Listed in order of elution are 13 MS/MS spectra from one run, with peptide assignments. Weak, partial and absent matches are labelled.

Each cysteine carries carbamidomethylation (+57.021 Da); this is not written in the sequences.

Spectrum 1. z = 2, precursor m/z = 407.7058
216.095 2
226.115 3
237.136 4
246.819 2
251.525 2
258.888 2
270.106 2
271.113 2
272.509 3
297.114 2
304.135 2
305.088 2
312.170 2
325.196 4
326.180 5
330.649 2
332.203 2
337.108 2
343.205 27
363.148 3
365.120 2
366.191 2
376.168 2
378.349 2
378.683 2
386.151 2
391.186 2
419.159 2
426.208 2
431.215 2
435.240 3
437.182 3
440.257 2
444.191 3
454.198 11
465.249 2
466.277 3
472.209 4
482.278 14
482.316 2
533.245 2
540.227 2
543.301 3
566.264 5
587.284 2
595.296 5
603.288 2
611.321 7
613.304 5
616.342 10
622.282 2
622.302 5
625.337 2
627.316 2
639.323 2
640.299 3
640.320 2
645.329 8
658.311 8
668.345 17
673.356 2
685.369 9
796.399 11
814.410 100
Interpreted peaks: 343.205 is y3 +PAR, 685.369 is y6 +GER, 472.209 is b4, 640.299 is b6 +PA, 325.196 is y3-18, 326.180 is y3-17, 482.278 is y4-17, 611.321 is y5-17, 668.345 is y6-17, 454.198 is b4-18, 622.302 is b6-18
Proposed peptides:
1) EGERPAR, probability 0.40
2) another sequence or form, probability 0.60

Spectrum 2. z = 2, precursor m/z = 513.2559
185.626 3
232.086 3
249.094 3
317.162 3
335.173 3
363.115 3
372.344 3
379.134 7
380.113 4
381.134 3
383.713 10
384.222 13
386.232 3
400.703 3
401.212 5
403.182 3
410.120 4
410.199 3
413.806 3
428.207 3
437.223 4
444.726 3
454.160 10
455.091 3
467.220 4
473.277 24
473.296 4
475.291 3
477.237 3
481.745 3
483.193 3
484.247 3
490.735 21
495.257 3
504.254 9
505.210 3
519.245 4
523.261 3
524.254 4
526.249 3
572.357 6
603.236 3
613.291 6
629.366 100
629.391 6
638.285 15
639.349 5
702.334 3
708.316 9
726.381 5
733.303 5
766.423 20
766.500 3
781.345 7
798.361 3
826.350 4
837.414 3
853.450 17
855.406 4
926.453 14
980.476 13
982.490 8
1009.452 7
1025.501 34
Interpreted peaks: 484.247 is y4, 613.291 is y5 +E, 726.381 is y6 +I, 855.406 is y7 +E, 428.207 is y7^2+, 926.453 is y8 +A, 467.220 is y4-17, 837.414 is y7-18, 504.254 is precursor-18^2+
Proposed peptides:
1) VAEIEHAEK, probability 0.75
2) another sequence or form, probability 0.25

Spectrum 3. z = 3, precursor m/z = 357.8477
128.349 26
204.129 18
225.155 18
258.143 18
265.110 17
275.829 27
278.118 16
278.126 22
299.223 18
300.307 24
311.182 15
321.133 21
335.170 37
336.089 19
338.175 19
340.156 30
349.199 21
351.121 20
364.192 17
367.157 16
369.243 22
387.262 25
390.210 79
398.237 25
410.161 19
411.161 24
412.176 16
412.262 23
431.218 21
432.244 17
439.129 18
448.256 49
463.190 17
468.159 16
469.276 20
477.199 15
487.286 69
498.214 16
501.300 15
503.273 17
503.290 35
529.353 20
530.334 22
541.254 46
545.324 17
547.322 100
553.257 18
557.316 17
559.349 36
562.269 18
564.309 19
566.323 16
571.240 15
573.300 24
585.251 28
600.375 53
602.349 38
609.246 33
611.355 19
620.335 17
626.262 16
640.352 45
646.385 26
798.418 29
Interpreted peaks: 390.210 is y3 +GWK, 503.290 is y4 +I, 640.352 is y5 +H, 364.192 is y6^2+ +S, 798.418 is y7 +A
Proposed peptides:
1) ICASHIGWK, probability 0.90
Theoretical neutral mass: 1070.5331 Da
Precursor mass error: -11.1 ppm
Explained intensity: 12%
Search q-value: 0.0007
Taxon: Homo sapiens

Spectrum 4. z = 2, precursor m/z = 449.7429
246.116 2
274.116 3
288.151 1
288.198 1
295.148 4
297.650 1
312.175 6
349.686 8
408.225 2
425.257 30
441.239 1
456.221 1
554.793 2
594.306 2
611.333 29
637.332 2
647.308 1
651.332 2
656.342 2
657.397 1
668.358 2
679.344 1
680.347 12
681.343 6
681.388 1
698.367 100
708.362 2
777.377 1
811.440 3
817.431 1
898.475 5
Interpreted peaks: 312.175 is y2 +HR, 425.257 is y3 +L, 611.333 is y4 +W, 698.367 is y5 +S, 349.686 is y5^2+, 811.440 is y6 +L, 288.151 is b3 +SLS, 295.148 is y2-17, 408.225 is y3-17, 594.306 is y4-17, 680.347 is y5-18, 681.343 is y5-17, 456.221 is b4-18, 898.475 is precursor, 274.116 is SW internal
Proposed peptides:
1) SLSWLHR, probability 0.99
Theoretical neutral mass: 897.4821 Da
Precursor mass error: -12.0 ppm
Explained intensity: 90%
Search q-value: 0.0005
Taxon: Homo sapiens

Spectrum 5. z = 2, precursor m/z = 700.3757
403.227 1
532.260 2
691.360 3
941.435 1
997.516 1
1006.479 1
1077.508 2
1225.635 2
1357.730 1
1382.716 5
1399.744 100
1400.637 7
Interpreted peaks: 403.227 is y3 +LDR, 997.516 is b8, 1225.635 is b10 +LD
Proposed peptides:
1) RIQLVEEELDR, probability 0.60
2) another sequence or form, probability 0.40

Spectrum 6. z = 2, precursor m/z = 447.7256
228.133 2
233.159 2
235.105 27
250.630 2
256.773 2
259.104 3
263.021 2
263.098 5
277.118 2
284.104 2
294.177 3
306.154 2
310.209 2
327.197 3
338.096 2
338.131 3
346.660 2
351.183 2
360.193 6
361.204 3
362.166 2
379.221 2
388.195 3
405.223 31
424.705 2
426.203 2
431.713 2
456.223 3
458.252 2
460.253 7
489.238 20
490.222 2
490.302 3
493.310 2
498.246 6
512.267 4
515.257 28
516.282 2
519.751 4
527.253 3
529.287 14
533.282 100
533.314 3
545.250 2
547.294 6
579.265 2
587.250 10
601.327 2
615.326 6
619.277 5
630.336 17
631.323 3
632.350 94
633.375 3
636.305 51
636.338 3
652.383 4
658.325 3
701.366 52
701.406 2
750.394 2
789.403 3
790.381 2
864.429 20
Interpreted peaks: 306.154 is y2 +MR, 405.223 is y3 +V, 533.282 is y4 +Q, 632.350 is y5 +V, 263.098 is b2 +DF, 362.166 is b3 +V, 490.222 is b4 +Q, 388.195 is y3-17, 615.326 is y5-17, 235.105 is a2, 228.133 is VQ internal, 327.197 is VQV internal
Proposed peptides:
1) DFVQVMR, probability 0.35
2) another sequence or form, probability 0.65

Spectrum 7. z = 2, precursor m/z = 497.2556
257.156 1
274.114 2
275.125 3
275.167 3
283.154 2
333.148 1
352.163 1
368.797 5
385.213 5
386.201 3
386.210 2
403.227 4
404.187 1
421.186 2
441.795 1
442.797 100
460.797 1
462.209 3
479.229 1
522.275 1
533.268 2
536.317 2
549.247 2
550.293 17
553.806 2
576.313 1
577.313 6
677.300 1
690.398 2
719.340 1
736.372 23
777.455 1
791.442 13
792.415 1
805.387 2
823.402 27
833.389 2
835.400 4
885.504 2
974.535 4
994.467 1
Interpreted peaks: 736.372 is y6, 386.201 is b3 +EKQ, 719.340 is y6-17
Proposed peptides:
1) EKQMSSRK, probability 0.90
Theoretical neutral mass: 992.5073 Da
Precursor mass error: -10.7 ppm
Explained intensity: 11%
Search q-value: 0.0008
Taxon: Homo sapiens

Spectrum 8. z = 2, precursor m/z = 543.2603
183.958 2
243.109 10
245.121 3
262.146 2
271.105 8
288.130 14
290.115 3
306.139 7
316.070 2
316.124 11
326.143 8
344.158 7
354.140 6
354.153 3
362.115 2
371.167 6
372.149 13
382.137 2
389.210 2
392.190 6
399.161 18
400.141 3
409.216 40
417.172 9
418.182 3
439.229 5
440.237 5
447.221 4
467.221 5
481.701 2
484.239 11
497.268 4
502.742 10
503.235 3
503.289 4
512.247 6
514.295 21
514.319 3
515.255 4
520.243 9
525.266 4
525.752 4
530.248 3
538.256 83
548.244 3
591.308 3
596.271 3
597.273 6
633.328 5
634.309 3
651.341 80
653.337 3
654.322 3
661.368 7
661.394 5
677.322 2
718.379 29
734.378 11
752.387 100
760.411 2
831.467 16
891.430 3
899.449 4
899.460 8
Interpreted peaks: -
Proposed peptides: none found

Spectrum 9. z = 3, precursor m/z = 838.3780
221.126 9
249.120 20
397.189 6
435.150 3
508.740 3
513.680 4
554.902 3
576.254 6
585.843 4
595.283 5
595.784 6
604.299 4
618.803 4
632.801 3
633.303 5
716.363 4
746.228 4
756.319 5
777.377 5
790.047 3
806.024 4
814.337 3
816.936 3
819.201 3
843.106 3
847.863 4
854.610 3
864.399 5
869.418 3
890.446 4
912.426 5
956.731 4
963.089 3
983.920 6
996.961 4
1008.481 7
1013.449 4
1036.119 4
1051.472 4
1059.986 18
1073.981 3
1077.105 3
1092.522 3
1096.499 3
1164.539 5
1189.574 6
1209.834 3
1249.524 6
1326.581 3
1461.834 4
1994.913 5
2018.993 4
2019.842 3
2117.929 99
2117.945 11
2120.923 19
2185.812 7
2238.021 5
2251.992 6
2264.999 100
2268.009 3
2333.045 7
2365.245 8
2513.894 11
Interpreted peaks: 1249.524 is y11, 2117.945 is y18, 2264.999 is y19 +F, 249.120 is b2 +TF, 576.254 is b9^2+, 632.801 is b10^2+ +L, 1073.981 is b18^2+, 912.426 is y8-18, 221.126 is a2, 435.150 is FGDD internal, 633.303 is b10^2+ isotope
Proposed peptides:
1) TFFPEYTHQLFGDDETAFGYK, probability 0.90
Theoretical neutral mass: 2512.1223 Da
Precursor mass error: -4.0 ppm
Explained intensity: 33%
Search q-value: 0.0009
Taxon: Homo sapiens

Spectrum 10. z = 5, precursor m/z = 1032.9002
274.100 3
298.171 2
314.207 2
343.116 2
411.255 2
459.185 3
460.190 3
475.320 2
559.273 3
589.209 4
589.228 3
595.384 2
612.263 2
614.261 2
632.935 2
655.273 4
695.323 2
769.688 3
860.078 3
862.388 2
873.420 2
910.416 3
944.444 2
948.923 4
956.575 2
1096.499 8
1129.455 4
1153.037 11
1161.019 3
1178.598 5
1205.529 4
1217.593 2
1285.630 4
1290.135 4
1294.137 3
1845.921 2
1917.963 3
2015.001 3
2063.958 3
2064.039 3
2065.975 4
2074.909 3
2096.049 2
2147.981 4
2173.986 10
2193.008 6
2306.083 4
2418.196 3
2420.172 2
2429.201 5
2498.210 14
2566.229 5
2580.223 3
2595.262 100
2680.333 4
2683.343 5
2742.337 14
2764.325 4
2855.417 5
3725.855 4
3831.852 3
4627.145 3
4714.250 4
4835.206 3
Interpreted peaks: -
Proposed peptides: no reliable match

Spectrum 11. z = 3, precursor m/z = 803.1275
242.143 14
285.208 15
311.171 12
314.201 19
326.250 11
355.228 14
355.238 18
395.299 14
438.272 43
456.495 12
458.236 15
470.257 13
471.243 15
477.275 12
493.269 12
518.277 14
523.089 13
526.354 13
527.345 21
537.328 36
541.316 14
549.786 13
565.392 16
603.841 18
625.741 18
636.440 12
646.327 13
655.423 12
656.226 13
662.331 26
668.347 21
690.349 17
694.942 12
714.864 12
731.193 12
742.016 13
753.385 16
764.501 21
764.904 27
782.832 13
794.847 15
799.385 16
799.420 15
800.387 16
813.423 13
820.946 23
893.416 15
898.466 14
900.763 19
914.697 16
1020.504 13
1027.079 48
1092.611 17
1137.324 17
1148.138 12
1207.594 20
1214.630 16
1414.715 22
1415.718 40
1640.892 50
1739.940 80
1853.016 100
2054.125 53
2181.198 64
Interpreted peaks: 662.331 is y6, 799.385 is y7 +H, 898.466 is y8 +V, 549.786 is y10^2+ +TV, 1414.715 is y13 +TTN, 1640.892 is y15 +LL, 820.946 is y15^2+, 1739.940 is y16 +V, 1853.016 is y17 +L, 1027.079 is y19^2+ +TV, 2181.198 is y20 +Q, 355.238 is b3 +LLQ, 438.272 is b4-18, 800.387 is y7 isotope
Proposed peptides:
1) LLQTVLVLLTTNTVVHDEALSK, probability 0.90
Theoretical neutral mass: 2406.3734 Da
Precursor mass error: -5.3 ppm
Explained intensity: 39%
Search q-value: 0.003
Taxon: Homo sapiens

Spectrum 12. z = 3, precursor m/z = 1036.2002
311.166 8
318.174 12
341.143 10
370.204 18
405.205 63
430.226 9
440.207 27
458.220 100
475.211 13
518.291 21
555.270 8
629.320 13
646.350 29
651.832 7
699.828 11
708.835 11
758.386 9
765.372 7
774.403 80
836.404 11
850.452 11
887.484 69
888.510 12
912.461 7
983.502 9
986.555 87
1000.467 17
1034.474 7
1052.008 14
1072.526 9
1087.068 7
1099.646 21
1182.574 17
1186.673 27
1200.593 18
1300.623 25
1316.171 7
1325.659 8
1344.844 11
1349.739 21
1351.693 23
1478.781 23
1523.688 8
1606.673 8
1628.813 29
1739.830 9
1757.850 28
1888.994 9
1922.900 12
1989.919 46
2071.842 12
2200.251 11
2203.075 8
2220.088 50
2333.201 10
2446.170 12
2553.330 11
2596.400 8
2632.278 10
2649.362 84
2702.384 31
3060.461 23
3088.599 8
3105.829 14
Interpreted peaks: 318.174 is y3 +NGK, 405.205 is y4 +S, 518.291 is y5 +L, 646.350 is y6 +Q, 774.403 is y7 +Q, 887.484 is y8 +I, 986.555 is y9 +V, 1099.646 is y10 +I, 1186.673 is y11 +S, 1349.739 is y12 +Y, 1478.781 is y13 +E, 2649.362 is y24, 458.220 is b5, 555.270 is b6 +P, 1000.467 is b10, 1200.593 is b12 +TV, 1628.813 is b16, 1757.850 is b17 +E, 2220.088 is b21, 2333.201 is b22 +I, 2702.384 is b25 +QQL, 629.320 is y6-17, 1888.994 is y17-18, 1316.171 is y24-18^2+, 1351.693 is y25-18^2+, 440.207 is b5-18, 1182.574 is b12-18, 1739.830 is b17-18, 1989.919 is b19-18, 2203.075 is b21-17, 430.226 is a5, 370.204 is IQQ internal
Proposed peptides:
1) VGETAPPNAYTVTDLVEYSIVIQQLSNGK, probability 0.99
Theoretical neutral mass: 3105.5870 Da
Precursor mass error: -2.7 ppm
Explained intensity: 74%
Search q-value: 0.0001
Taxon: Homo sapiens

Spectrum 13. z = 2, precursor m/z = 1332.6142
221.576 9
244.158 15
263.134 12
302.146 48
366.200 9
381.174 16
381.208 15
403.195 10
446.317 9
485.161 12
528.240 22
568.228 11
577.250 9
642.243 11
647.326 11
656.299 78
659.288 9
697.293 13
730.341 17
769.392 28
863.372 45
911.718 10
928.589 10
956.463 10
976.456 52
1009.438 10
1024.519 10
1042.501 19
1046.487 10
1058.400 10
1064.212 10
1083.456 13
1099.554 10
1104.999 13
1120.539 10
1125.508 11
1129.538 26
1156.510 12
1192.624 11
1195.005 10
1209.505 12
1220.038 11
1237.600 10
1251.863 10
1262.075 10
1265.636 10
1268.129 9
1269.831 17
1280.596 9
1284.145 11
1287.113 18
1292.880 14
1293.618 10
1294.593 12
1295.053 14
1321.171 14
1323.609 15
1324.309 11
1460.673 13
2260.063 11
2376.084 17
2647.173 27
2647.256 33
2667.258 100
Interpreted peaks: 381.208 is y3 +SFK, 528.240 is y4 +M(+15.99), 656.299 is y5 +Q, 769.392 is y6 +I, 1042.501 is y8 +SW, 1129.538 is y9 +S, 659.288 is b6, 863.372 is b8 +GF, 976.456 is b9 +L, 1323.609 is precursor-18^2+
Proposed peptides:
1) IDLDSDGFLTESELSSWIQM(+15.99)SFK, probability 0.90
Theoretical neutral mass: 2663.2313 Da
Precursor mass error: -6.5 ppm
Explained intensity: 28%
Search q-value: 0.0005
Taxon: Homo sapiens

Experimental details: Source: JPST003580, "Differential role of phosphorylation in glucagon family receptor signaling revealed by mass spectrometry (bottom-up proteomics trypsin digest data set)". The sample was sourced from Homo sapiens. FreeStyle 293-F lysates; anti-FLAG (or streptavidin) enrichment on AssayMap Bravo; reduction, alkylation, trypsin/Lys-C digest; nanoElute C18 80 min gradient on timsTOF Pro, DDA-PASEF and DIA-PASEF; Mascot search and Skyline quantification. Sample details: strain: FreeStyle 293-F; material: cells; treatment: vehicle (DMSO); time: 10 min. The proteins underwent trypsin digestion.